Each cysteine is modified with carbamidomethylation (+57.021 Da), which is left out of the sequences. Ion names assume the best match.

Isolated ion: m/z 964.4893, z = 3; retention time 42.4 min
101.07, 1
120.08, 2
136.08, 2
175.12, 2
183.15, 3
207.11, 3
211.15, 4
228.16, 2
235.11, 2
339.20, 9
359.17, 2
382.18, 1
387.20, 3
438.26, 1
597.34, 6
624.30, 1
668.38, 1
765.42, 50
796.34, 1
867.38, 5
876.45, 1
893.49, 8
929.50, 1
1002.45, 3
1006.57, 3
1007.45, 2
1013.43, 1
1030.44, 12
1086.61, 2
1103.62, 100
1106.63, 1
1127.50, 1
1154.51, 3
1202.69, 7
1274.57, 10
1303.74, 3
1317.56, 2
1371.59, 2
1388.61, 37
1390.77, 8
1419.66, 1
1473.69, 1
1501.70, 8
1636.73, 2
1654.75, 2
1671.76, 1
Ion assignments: 175.12 is y1, 387.20 is y3, 597.34 is y5, 668.38 is y6, 765.42 is y7, 893.49 is y8, 1006.57 is y9, 1103.62 is y10, 1202.69 is y11, 1303.74 is y12, 1390.77 is y13, 235.11 is b2, 382.18 is b3, 867.38 is b7, 1030.44 is b8, 1127.50 is b9, 1274.57 is b10, 1388.61 is b11, 1501.70 is b12, 876.45 is y8-NH3, 1371.59 is b11-NH3, 1671.76 is b14-H2O, 207.11 is a2, 1002.45 is a8, 1473.69 is a12, 183.15 is internal-PL-CO, 211.15 is internal-PL, 339.20 is internal-PLQ, 359.17 is internal-PFN, 101.07 is Imm-Q, 120.08 is Imm-F, 136.08 is Imm-Y
Top hit: AYFNSFHYPFNISTVPLQPAPLPDR
Confidence: 99%
Could also be: none
Precursor error: +0.6 ppm
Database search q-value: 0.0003
Source protein: mannosyl-glycoprotein endo-beta-N-acetylglucosaminidase (E5676_scaffold529G00270, A0A5A7SX49)
Residues: 43-67
Taxon: Cucumis melo
Measured neutral mass: 2890.446 Da
Order not fixed by the main ion series: A1-Y2, N4-H7, P21-L22, P23-D24

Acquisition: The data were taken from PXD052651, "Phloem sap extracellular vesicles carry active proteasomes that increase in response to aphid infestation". The sample under study is from Cucumis melo var. momordica. Conditions of this sample: material: phloem sap extracellular vesicles. Enzyme: trypsin. Which instrument? TripleTOF 5600.